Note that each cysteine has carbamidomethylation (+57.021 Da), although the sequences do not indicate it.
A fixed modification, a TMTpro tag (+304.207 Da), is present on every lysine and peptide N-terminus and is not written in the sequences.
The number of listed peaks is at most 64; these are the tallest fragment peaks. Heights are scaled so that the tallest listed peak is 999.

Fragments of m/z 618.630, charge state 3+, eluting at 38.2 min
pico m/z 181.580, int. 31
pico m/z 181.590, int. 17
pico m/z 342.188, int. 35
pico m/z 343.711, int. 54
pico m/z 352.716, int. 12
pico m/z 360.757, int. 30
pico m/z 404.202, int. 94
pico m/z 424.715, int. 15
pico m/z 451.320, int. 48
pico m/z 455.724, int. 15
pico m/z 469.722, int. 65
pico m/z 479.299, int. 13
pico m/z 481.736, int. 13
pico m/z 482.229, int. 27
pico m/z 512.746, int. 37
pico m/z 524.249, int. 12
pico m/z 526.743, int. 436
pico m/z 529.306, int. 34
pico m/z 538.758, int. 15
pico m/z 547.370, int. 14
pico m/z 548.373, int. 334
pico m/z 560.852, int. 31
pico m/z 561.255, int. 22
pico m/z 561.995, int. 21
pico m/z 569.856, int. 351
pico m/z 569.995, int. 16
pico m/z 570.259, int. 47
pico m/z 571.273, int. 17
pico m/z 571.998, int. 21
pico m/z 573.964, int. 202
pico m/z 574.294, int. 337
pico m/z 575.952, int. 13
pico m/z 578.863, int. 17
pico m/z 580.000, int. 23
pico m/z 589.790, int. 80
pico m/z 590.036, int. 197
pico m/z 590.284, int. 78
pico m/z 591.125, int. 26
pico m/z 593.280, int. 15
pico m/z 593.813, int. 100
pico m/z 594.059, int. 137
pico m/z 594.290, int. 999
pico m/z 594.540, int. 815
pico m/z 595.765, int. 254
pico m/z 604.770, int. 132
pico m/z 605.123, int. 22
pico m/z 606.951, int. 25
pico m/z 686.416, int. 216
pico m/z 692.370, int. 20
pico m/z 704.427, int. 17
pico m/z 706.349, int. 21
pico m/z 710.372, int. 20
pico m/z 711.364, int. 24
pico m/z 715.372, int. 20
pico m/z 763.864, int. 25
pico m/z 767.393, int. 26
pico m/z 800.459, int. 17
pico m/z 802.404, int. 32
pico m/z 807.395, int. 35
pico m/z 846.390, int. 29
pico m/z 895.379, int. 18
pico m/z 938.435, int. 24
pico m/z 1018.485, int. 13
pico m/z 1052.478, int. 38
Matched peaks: 451.32 y1, 548.37 y2, 715.37 y3, 802.40 y4, 524.25 y6++, 529.31 b2, 692.37 b3, 807.40 b4, 404.20 b4++, 938.44 b5, 469.72 b5++, 1052.48 b6, 526.74 b6++, 570.26 b7++, 704.43 y4-H3PO4, 352.72 y4-H3PO4++, 561.26 b7-H2O++, 604.77 b8-H3PO4++
Match: SHYDMNSS[Phospho]PK
Conf.: 0.98
PTMs: phosphorylation on S8
Molecular formula: C64[13C]14H123N16[15N]4O27PS
Backbone bonds with an ion: 8 of 9
Protein's organism: Plasmodium falciparum
Order taken from the database: S1-H2

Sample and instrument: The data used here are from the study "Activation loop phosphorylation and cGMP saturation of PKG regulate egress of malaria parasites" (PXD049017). Species of origin: Plasmodium falciparum 3D7. Conditions of this sample: strain: 3D7; material: schizonts; treatment: compound 2 for 2 h then washout for 15 min; extract: phosphopeptides (SMOAC TiO2 and Fe-NTA), high pH reversed-phase fraction; tmt mix: PKG-GFP control, pkg T695A and pkg T695E lines (rapamycin treated), 3 biological x 2 technical replicates; fraction: 4. Digestion: trypsin. The instrument in this experiment was Orbitrap Eclipse; ions were fragmented by CID.